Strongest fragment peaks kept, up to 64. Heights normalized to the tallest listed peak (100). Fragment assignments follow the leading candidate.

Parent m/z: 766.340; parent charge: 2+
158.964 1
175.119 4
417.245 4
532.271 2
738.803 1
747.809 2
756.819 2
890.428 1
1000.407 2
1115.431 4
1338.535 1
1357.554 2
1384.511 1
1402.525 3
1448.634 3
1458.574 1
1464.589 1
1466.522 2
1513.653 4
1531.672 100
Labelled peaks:
1531.67 precursor
175.12 y1
417.25 y3
1115.43 b13
1448.63 y15
532.27 y4
1357.55 b15
1000.41 b12
890.43 y7
Proposed peptide: (+26.02)-GGSGGGGGESRDDIER
Probability: 35%

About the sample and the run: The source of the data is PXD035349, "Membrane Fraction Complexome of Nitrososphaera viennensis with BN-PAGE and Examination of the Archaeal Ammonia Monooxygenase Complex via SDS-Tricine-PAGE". The sample was prepared from Nitrososphaera viennensis EN76. Conditions of this sample: strain: EN76; material: membrane fraction; medium: freshwater medium with ammonium chloride and pyruvate; setting: continuous bioreactor culture; extract: n-dodecyl-beta-D-maltoside solubilised membrane proteins, gel bands. Enzymatic digestion was performed using trypsin. Tandem mass spectra were obtained on Q Exactive HF. The software merged each recognised isotope cluster into one peak at charge 1.